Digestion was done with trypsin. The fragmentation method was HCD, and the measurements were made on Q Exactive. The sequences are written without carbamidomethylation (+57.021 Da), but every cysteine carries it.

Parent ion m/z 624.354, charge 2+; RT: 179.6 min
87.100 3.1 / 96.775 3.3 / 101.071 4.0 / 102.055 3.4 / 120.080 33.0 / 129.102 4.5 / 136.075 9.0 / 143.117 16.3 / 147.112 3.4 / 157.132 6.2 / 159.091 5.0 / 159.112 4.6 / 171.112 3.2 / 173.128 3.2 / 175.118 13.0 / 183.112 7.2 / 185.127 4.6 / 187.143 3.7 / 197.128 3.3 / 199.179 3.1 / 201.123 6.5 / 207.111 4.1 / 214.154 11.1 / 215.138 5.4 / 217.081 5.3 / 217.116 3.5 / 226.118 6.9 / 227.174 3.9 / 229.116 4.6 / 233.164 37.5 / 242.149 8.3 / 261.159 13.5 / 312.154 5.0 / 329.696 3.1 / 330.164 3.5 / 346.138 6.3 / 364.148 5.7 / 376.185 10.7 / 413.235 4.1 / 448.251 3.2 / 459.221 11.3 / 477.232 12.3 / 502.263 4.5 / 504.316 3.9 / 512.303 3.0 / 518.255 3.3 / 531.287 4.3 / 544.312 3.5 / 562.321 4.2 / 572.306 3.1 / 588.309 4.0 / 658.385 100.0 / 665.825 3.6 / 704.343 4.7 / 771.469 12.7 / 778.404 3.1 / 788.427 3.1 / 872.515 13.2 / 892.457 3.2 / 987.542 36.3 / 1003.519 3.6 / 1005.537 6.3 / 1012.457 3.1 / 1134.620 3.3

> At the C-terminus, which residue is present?
Residue: arginine (R).

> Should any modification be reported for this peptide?
None to report.

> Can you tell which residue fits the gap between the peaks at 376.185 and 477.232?
Observed difference: 101.047. Matching residue: threonine (T). Residue mass: 101.048.

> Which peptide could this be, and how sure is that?
1. LFDTLPLSSVR: 0.99

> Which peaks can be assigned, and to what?
immonium F (120.080) | int(LS-CO) (173.128) | y1 (175.118) | int(LS-H2O) (183.112) | int(TL-CO) (187.143) | int(TL-H2O) (197.128) | int(LS) (201.123) | int(TL) (215.138) | int(DT) (217.081) | a2 (233.164) | b2 (261.159) | int(DTL-H2O) (312.154) | y6^2 (329.696) | int(DTL) (330.164) | int(FDT-H2O) (346.138) | int(FDT) (364.148) | b3 (376.185) | y4 (448.251) | b4-H2O (459.221) | b4 (477.232) | y5-NH3 (544.312) | b5-H2O (572.306) | y6 (658.385) | y7 (771.469) | y8 (872.515) | y9 (987.542) | y10 (1134.620)

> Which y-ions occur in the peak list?
y1, y4, y6, y7, y8, y9 and y10.